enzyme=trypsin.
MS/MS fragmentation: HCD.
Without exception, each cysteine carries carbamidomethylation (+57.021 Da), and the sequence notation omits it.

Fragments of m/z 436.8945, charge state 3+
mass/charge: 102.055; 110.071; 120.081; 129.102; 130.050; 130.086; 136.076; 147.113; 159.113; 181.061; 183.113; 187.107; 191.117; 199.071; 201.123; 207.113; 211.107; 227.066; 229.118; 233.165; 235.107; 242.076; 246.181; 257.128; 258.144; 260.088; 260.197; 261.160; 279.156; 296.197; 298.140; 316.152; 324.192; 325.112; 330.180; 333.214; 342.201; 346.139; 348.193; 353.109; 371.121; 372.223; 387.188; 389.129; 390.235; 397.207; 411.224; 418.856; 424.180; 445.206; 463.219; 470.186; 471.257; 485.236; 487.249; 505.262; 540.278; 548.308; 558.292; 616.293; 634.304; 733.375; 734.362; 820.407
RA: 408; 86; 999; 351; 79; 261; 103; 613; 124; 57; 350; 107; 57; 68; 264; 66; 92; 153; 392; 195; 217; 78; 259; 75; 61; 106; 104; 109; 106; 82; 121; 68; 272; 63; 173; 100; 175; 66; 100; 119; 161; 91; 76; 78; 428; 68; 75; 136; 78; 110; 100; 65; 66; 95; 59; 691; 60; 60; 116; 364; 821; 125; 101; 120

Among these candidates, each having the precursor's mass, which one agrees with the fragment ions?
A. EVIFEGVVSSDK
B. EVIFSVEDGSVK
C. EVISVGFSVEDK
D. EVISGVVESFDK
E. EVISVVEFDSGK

B: EVIFSVEDGSVK. Matched b and y ion counts: 4 for A, 10 for B, 3 for C, 3 for D and 3 for E.

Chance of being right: 99%
What each peak is: 147.113 = y1; 246.181 = y2; 333.214 = y3; 390.235 = y4; 505.262 = y5; 634.304 = y6; 733.375 = y7; 820.407 = y8; 229.118 = b2; 342.201 = b3; 129.102 = y1-H2O; 130.086 = y1-NH3; 372.223 = y4-H2O; 187.107 = y4-NH3++; 487.249 = y5-H2O; 616.293 = y6-H2O; 211.107 = b2-H2O; 324.192 = b3-H2O; 471.257 = b4-H2O; 558.292 = b5-H2O; 102.055 = a1; 201.123 = a2; 207.113 = int. FS-CO; 233.165 = int. IF-CO; 235.107 = int. FS; 242.076 = int. DGS-H2O; 260.088 = int. DGS; 261.160 = int. IF; 298.140 = int. SVE-H2O; 316.152 = int. SVE; 330.180 = int. IFS-H2O; 348.193 = int. IFS; 389.129 = int. EDGS; 463.219 = int. FSVE; 120.081 = immonium F